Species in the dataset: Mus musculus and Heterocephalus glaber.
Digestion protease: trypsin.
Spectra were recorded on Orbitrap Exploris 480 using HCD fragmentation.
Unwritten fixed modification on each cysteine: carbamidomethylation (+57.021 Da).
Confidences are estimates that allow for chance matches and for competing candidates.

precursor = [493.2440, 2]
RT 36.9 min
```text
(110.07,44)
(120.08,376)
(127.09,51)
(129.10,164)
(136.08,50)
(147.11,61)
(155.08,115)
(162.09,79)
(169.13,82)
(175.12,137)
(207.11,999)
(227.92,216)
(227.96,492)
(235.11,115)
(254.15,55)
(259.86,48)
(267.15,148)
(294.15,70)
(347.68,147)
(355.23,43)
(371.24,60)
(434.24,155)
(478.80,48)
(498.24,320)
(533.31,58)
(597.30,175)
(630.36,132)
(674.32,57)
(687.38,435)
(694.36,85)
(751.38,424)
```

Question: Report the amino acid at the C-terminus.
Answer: The residue is lysine (K).

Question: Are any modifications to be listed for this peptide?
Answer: Yes, it has oxidation on M8.

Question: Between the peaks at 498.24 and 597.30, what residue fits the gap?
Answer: gap=99.06; residue=valine (V); residue mass=99.07

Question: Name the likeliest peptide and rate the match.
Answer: SFGPVGFM[Oxidation]K, 99%

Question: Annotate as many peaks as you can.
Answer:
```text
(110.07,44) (unknown)
(120.08,376) (Imm-F)
(127.09,51) (internal GP-CO)
(129.10,164) (y1-H2O)
(136.08,50) (unknown)
(147.11,61) (y1)
(155.08,115) (internal GP)
(162.09,79) (unknown)
(169.13,82) (unknown)
(175.12,137) (unknown)
(207.11,999) (a2)
(227.92,216) (unknown)
(227.96,492) (unknown)
(235.11,115) (b2)
(254.15,55) (internal GPV)
(259.86,48) (unknown)
(267.15,148) (unknown)
(294.15,70) (y2)
(347.68,147) (y6(2+))
(355.23,43) (unknown)
(371.24,60) (unknown)
(434.24,155) (y4-CH4SO)
(478.80,48) (unknown)
(498.24,320) (y4)
(533.31,58) (y5-CH4SO)
(597.30,175) (y5)
(630.36,132) (y6-CH4SO)
(674.32,57) (b7-H2O)
(687.38,435) (y7-CH4SO)
(694.36,85) (y6)
(751.38,424) (y7)
```